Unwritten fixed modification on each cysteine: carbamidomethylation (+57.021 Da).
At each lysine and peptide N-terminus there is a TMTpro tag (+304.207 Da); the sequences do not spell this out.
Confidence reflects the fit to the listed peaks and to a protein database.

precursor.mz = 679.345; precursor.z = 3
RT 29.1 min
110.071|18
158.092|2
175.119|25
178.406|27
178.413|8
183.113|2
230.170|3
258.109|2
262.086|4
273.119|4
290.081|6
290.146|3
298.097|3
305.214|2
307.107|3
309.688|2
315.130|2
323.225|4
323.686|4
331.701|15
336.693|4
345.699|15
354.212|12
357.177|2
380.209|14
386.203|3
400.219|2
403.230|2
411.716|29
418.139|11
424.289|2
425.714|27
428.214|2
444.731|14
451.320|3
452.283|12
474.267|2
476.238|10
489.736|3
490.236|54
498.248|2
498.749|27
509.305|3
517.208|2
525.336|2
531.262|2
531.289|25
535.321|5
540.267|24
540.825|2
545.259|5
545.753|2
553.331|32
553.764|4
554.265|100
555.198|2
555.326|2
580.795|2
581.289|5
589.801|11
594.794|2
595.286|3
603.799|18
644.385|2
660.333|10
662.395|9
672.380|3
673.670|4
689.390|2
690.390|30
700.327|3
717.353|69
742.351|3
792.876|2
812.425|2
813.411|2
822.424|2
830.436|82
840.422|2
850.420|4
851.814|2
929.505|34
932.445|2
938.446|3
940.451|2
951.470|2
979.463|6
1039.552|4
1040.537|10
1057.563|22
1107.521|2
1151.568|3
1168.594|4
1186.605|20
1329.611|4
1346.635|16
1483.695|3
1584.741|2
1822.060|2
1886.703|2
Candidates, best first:
* FTHCEQVLGEGALDR (near certain)
Chemical formula: C81[13C]7H139N23[15N]2O28S | Calculated monoisotopic mass: 2035.0118 Da | Intensity explained: 75% | Cleavages seen: 14 of 14 | Taxon: Homo sapiens | Stretches of unproven order: none
Peak assignments: {"554.265": "b6++", "830.436": "y8+", "717.353": "y7+", "490.236": "b5++", "929.505": "y9+", "553.331": "b2+", "690.390": "b3+", "425.714": "b4++", "175.119": "y1+", "531.289": "y5+", "1057.563": "y10+", "1186.605": "y11+", "603.799": "b7++", "110.071": "immonium H", "1346.635": "y12+", "345.699": "b3++", "452.283": "b1+", "418.139": "internal CEQ", "660.333": "y6+", "1040.537": "y10-NH3+", "662.395": "a3+", "290.081": "internal CE", "979.463": "b5+", "535.321": "b2-H2O+", "545.259": "b6-H2O++", "850.420": "b4+", "1039.552": "y10-H2O+", "1168.594": "y11-H2O+", "336.693": "b3-H2O++", "273.119": "y2-NH3+", "1329.611": "y12-NH3+", "673.670": "p-NH3+++", "262.086": "internal CE-CO", "595.286": "b7-NH3++", "386.203": "y3-NH3+", "672.380": "b3-H2O+", "742.351": "y13++", "1483.695": "y13+", "700.327": "y7-NH3+", "290.146": "y2+", "298.097": "internal HC", "1107.521": "b6+", "545.753": "b6-NH3++", "474.267": "y4+", "305.214": "whole tag", "1584.741": "y14+", "792.876": "y14++", "403.230": "y3+", "813.411": "y8-NH3+", "594.794": "b7-H2O++", "158.092": "y1-NH3+", "424.289": "a1+", "555.198": "internal HCEQ", "812.425": "y8-H2O+", "315.130": "internal GEGA", "822.424": "a4+", "951.470": "a5+", "525.336": "a2+", "517.208": "internal CEQV", "357.177": "internal EQV", "258.109": "internal EQ"}

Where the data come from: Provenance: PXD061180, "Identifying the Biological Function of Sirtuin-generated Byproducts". This sample is of Homo sapiens origin. The sample: strain: HCT116; material: cell lysate; extract: soluble fraction after 48-58 °C heat gradient; multiplexed treatments: water control, O-acetyl-ADP-ribose, ADP-ribose, nicotinamide, NAD, AMP (1 mM each). Protease: trypsin. The measurements used Orbitrap Fusion Lumos as the mass spectrometer and HCD for fragmentation.